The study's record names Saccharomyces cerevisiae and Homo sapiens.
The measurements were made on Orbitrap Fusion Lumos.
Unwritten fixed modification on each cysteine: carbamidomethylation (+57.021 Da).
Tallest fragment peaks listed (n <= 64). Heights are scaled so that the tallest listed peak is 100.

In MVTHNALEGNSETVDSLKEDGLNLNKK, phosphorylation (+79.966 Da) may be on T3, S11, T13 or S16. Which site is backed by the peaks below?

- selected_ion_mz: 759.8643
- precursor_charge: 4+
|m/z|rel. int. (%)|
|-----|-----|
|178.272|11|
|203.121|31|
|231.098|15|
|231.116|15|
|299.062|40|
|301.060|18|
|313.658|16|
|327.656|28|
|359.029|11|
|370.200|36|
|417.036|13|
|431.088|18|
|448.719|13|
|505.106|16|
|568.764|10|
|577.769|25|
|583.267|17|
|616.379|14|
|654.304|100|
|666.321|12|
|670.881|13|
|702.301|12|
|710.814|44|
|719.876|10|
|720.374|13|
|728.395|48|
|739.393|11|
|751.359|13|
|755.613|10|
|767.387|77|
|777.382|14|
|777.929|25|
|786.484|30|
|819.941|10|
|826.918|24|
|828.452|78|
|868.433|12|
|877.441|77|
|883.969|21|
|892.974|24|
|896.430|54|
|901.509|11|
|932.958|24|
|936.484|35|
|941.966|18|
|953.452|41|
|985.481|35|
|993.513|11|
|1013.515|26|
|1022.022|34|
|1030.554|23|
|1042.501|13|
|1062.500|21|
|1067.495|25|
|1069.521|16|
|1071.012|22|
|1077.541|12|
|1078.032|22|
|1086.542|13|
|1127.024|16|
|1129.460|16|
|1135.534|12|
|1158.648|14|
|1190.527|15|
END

The ions y12^2 at 719.876, y13^2 at 777.382 and y14^2 at 826.918 fit S16 and not T13. ion(s): b11^2 at 577.769, y14^2 at 826.918 and y15^2 at 877.441 | fits: S16 | does not fit: S11. Localization to S16 is in line with b6 at 654.304, b7 at 767.387 and y15^2 at 877.441; localization to T3 is not. Assigned site S16: MVTHNALEGNSETVDS(+79.97)LKEDGLNLNKK.

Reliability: very high, 99%
Ions assigned: 203.121 [a2], 231.098 [internal ET], 231.116 [b2], 327.656 [b6^2], 448.719 [b8^2], 568.764 [b11-H2O^2], 577.769 [b11^2], 583.267 [b5], 616.379 [y5], 654.304 [b6], 670.881 [y12-H3PO4^2], 719.876 [y12^2], 720.374 [y12^2 13C], 728.395 [y13-H3PO4^2], 739.393 [a7], 755.613 [prec-NH3^4], 767.387 [b7], 777.382 [y13^2], 777.929 [y14-H3PO4^2], 786.484 [y7], 826.918 [y14^2], 828.452 [y15-H3PO4^2], 868.433 [y15-H2O^2], 877.441 [y15^2], 892.974 [y16-H3PO4^2], 896.430 [b8], 901.509 [y8], 932.958 [y16-H2O^2], 936.484 [y17-H3PO4^2], 941.966 [y16^2], 953.452 [b9], 985.481 [y17^2], 993.513 [y18-H3PO4^2], 1022.022 [y19-H3PO4^2], 1030.554 [y9], 1042.501 [y18^2], 1062.500 [y19-NH3^2], 1067.495 [b10], 1071.012 [y19^2], 1086.542 [y20-H3PO4^2], 1127.024 [y20-NH3^2], 1135.534 [y20^2], 1158.648 [y10]